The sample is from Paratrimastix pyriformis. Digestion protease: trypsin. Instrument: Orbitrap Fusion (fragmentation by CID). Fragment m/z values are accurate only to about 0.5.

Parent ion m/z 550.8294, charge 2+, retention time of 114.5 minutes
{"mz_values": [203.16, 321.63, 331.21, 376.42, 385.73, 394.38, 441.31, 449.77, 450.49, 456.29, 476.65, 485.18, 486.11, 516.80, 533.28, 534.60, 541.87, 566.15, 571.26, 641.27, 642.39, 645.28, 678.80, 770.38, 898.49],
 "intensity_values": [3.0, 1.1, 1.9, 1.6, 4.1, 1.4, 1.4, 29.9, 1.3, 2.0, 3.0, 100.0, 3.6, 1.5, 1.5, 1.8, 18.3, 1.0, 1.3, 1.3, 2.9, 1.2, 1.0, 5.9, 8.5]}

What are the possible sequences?
[TMT6plex]-IIDAQQAL
Confidence: firm

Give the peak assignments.
y2 at 203.16, y3 at 331.21, parent-18^2 at 541.87, b4 at 642.39, b5 at 770.38, b6 at 898.49

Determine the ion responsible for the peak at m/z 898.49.
Assignment for m/z 898.49: b6, i.e. the first 6 residues (IIDAQQ), charge 1+.

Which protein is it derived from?
Narbonolide/10-deoxymethynolide synthase PikA1 (PAPYR_8948, A0ABQ8U9J5), residues 6319 to 6326.